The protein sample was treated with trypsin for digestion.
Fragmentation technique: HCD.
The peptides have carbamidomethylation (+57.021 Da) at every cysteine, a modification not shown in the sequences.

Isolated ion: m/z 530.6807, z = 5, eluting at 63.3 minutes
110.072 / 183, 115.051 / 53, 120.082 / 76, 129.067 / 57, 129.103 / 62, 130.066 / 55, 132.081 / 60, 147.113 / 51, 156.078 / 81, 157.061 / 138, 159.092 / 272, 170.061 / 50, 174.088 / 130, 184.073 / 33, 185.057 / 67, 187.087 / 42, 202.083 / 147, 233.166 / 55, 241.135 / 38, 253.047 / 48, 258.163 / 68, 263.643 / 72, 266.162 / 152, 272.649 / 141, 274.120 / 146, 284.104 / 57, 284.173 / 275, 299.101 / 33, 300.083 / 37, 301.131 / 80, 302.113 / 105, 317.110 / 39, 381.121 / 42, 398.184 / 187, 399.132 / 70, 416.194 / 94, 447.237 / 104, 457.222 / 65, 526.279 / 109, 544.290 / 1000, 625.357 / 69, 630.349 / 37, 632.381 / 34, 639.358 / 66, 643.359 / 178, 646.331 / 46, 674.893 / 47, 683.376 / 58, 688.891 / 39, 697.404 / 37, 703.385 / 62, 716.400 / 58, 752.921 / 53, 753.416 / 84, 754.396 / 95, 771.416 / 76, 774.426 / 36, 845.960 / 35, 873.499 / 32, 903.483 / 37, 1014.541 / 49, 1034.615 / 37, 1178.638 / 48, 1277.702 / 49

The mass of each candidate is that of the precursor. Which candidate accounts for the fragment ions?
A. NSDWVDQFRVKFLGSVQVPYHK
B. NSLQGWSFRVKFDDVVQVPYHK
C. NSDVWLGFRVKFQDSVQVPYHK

Final answer: A, NSDWVDQFRVKFLGSVQVPYHK.

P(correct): 99%
Peak annotations:
  110.07 imm. H
  120.08 imm. F
  129.10 y1-H2O
  147.11 y1
  159.09 imm. W
  174.09 a2
  184.07 b2-H2O
  185.06 b2-NH3
  202.08 b2
  266.16 y2-H2O
  272.65 y4^2
  274.12 internal DW-CO
  284.17 y2
  299.10 b3-H2O
  300.08 b3-NH3
  301.13 internal YH
  302.11 internal DW
  317.11 b3
  398.18 internal PYH
  447.24 y3
  526.28 y4-H2O
  544.29 y4
  643.36 y5
  683.38 y17^3
  716.40 y18^3
  754.40 y6-NH3
  771.42 y6
  1014.54 y9